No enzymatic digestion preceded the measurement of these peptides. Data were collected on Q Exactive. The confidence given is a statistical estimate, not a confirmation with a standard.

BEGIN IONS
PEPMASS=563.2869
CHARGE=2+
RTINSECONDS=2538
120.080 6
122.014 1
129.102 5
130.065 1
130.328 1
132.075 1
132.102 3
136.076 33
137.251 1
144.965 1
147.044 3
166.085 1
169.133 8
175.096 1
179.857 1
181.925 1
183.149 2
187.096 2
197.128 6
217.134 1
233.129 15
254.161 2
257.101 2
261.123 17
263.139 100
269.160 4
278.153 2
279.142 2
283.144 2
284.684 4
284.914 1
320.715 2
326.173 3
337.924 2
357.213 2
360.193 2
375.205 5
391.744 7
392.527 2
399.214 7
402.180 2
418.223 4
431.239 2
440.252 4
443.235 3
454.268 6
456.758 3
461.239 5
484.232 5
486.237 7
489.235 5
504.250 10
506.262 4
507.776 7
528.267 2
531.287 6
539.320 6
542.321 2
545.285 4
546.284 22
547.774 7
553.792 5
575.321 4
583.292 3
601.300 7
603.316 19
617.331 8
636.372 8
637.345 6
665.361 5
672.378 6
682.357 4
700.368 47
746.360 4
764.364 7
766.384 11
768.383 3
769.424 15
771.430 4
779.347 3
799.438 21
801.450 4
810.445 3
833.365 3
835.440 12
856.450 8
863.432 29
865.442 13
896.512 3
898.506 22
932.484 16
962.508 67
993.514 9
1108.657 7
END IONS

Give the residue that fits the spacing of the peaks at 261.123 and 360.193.
A gap of 99.070 fits valine (V), residue mass 99.068.

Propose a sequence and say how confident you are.
1) YPVEKM(ox)VPF, probability 99%

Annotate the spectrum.
166.085 [y1]; 263.139 [y2]; 637.345 [y5]; 766.384 [y6]; 865.442 [y7]; 962.508 [y8]; 261.123 [b2]; 360.193 [b3]; 489.235 [b4]; 617.331 [b5]; 764.364 [b6]; 863.432 [b7]; 801.450 [y7-CH4SO]; 898.506 [y8-CH4SO]; 700.368 [b6-CH4SO]; 746.360 [b6-H2O]; 799.438 [b7-CH4SO]; 233.129 [a2]; 461.239 [a4]; 835.440 [a7]; 531.287 [precursor-CH4SO++]; 169.133 [int(PV-CO)]; 197.128 [int(PV)]; 326.173 [int(PVE)]; 357.213 [int(VEK)]; 375.205 [int(KM(ox)V)]; 454.268 [int(PVEK)]; 504.250 [int(VEKM(ox))]; 601.300 [int(PVEKM(ox))]; 120.080 [imm F]; 136.076 [imm Y]

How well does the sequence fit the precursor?
Calculated m/z 563.2861 implies an error of +1.4 ppm.